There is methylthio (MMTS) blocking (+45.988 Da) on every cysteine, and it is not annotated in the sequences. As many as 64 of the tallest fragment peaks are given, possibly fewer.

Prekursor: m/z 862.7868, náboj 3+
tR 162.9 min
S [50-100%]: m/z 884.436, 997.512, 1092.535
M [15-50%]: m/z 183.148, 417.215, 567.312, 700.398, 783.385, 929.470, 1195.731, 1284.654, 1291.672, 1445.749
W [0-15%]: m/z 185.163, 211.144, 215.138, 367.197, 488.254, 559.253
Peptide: IVM[Oxidation]GIGIGGDYPLSSIITSEFATTK
Chance of being right: 90%
Error: +3.4 ppm
Bond coverage: 9 of 24
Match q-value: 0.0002
From protein: Inorganic phosphate transporter PHO84 (PHO84, P25297)
Residues: 169-193
Neutral mass: 2585.339 Da
Order not fixed by the main ion series: I1-G4, I5-I7, G8-D10, P12-L13, S14-I16, S19-E20, F21-K25
Peaks accounted for: 183.15 -> int(PL-CO) | 185.16 -> a2 | 211.14 -> int(PL) | 215.14 -> int(IT) | 417.22 -> b4 | 567.31 -> y5 | 700.40 -> b7 | 783.39 -> y7 | 884.44 -> y8 | 929.47 -> b10 | 997.51 -> y9 | 1092.54 -> b11 | 1284.65 -> y12

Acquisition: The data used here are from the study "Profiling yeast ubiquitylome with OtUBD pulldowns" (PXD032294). The sample originates from Saccharomyces cerevisiae. The sample: material: whole cell lysate, affinity pulldown eluate; medium: YPD; time: mid-exponential phase. Proteins were cut into peptides with trypsin. Measurements were performed with Q Exactive as the instrument.